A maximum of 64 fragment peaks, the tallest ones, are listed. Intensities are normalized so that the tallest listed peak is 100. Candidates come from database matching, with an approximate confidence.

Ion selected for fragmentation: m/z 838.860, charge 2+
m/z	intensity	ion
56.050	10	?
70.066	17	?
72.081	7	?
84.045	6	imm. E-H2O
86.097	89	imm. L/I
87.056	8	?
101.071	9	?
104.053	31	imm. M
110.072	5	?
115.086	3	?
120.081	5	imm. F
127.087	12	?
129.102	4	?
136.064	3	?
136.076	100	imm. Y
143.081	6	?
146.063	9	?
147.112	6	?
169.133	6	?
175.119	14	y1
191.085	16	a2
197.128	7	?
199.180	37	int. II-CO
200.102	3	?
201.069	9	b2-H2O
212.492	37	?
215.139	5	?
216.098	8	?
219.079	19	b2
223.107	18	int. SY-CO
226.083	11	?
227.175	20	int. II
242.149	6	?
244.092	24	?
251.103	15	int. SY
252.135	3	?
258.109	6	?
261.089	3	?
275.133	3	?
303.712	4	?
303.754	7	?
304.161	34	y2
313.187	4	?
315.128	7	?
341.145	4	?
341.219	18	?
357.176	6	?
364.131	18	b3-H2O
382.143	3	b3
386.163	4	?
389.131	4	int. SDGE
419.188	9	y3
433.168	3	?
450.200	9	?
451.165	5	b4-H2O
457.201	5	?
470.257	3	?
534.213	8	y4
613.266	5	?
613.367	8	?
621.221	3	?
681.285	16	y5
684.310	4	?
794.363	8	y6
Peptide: MSYSDGEIIFDDER
Chance of being right: 99%
Mods: none | Elemental formula: C71H105N17O28S | Share of listed intensity explained: 61% | Organism: Fructobacillus tropaeoli | Observed mass: 1675.705 Da | Peptide ends: one end was not made by the enzyme | Order taken from the database: M1-S2, S4-I8

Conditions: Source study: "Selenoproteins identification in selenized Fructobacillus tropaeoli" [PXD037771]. Origin (species): Fructobacillus tropaeoli. The study examines how the lactic acid bacterium Fructobacillus tropaeoli CRL 2034 makes selenoproteins. Cells were grown with 0 or 5 ppm selenium, and their cell-free extracts were separated by size-exclusion chromatography with selenium detection by ICP-MS. The main selenium peak was then digested and analysed by shotgun proteomics. Sample details: strain: CRL 2034; material: cell-free extract; medium: MRSf; time: 24 h growth; extract: size-exclusion chromatography selenium peak fraction, trypsin digest. Enzymatic digestion was performed using trypsin. Fragmentation was carried out by HCD, with Q Exactive HF as the instrument.